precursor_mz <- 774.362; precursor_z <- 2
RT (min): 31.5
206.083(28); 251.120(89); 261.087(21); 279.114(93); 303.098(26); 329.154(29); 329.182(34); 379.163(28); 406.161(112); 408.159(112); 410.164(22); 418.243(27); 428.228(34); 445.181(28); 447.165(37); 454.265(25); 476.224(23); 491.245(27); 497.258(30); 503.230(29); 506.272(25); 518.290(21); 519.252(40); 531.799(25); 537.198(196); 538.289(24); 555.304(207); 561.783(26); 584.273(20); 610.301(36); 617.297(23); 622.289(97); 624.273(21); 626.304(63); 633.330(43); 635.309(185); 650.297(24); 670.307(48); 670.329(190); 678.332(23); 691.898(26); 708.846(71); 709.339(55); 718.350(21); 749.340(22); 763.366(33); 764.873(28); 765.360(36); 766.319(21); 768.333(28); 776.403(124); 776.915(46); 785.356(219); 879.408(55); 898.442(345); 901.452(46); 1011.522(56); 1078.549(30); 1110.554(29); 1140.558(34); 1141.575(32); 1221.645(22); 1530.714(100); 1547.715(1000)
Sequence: MFEEILDDHKDR
Est. probability: 0.99
Modifications: none | Molecular formula: C66H102N18O23S | Cleavages seen: 9 of 11 | Order not shown by the fragments: K10-R12
Fragment annotation: {"a2": 251.120, "b2": 279.114, "internal FEE": 406.161, "b3": 408.159, "y3": 418.243, "y8-H2O 2+": 497.258, "y8 2+": 506.272, "b4": 537.198, "y4": 555.304, "y9-H2O 2+": 561.783, "a5": 622.289, "y10-H2O 2+": 626.304, "y10 2+": 635.309, "b5": 650.297, "y5": 670.329, "y11 2+": 708.846, "b6": 763.366, "parent-H2O 2+": 765.360, "y6-NH3": 768.333, "y6": 785.356, "y7": 898.442, "y8": 1011.522, "y9": 1140.558, "parent": 1547.715}

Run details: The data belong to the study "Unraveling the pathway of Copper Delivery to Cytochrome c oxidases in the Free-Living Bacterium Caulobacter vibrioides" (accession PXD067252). The sample was sourced from Caulobacter vibrioides NA1000. Experimental condition: strain: NA1000; material: whole cells. The sample was digested using trypsin. Acquisition instrument: timsTOF Pro.